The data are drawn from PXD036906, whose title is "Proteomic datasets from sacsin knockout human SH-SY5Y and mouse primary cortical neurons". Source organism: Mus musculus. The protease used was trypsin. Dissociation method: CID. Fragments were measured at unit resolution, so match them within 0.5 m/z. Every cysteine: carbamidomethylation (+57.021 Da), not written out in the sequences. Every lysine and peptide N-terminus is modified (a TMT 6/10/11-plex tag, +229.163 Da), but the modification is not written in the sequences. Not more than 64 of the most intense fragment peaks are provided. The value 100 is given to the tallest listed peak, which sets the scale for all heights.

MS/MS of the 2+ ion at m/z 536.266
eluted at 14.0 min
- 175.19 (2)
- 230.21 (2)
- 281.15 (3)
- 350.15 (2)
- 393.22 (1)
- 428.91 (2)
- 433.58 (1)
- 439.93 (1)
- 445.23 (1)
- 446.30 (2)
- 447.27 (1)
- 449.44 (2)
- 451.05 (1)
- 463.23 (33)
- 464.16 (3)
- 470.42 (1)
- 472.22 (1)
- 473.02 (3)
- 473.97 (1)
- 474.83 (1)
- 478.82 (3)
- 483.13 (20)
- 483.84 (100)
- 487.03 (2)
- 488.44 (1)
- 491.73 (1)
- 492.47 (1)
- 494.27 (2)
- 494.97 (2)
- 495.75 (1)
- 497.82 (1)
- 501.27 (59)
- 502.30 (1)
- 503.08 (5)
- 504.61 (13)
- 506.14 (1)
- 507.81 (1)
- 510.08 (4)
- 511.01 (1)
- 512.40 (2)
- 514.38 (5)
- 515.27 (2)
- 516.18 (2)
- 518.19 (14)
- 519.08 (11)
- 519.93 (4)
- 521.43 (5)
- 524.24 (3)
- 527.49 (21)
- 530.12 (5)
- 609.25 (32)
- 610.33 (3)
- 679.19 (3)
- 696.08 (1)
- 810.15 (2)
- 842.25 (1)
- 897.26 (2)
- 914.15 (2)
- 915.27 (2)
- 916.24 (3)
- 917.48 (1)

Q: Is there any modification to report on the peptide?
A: No, none.

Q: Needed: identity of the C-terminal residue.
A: R, that is, arginine.

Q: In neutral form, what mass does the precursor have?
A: 1070.517 Da; that is (m/z − 1.00728) times 2.

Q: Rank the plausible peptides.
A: YTDSNSR
Probability: 0.98

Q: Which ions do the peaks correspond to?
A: y4 (463.23) | y4 13C (464.16) | precursor-H2O++ (527.49) | b3 (609.25) | b3 13C (610.33) | y6 (679.19) | b6 (897.26)

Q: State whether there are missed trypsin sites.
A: No missed cleavages.

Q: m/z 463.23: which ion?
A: The peak at m/z 463.23 is assigned to y4, which represents the last 4 residues (SNSR), charge 1+.